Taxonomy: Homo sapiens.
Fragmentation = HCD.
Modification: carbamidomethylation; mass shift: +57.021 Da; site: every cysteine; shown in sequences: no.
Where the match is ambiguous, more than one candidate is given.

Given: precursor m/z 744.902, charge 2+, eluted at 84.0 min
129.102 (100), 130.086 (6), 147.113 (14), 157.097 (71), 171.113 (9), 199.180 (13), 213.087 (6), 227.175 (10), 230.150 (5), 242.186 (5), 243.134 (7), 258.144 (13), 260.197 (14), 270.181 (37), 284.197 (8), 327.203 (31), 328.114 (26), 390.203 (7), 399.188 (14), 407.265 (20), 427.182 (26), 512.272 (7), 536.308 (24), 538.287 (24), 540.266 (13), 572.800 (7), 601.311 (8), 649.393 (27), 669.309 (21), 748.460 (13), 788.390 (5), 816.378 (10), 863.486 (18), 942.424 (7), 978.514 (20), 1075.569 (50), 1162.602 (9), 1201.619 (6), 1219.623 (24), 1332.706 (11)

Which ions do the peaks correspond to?
147.11 y1 +K; 260.20 y2 +L; 407.27 y3 +F; 536.31 y4 +E; 649.39 y5 +L; 748.46 y6 +V; 863.49 y7 +D; 978.51 y8 +D; 1075.57 y9 +P; 538.29 y9++; 1162.60 y10 +S; 1219.62 y11 +G; 1332.71 y12 +L; 157.10 b1 +[Carbamyl]-I; 270.18 b2 +L; 327.20 b3 +G; 130.09 y1-NH3; 572.80 y10-H2O++; 1201.62 y11-H2O; 601.31 y11-H2O++; 129.10 a1; 242.19 a2; 171.11 int. LG; 213.09 int. PD; 243.13 int. LE; 258.14 int. LGS; 328.11 int. PDD; 390.20 int. LEF; 427.18 int. PDDV; 540.27 int. PDDVL; 669.31 int. PDDVLE

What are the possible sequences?
[Carbamyl]-ILGSPDDVLEFLK, 99%

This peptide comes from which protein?
Fructose-1,6-bisphosphatase 1 (FBP1, P09467), residues 318 to 330.

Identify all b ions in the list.
b1, b2 and b3.

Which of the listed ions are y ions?
y1, y2, y3, y4, y5, y6, y7, y8, y9, y10, y11 and y12.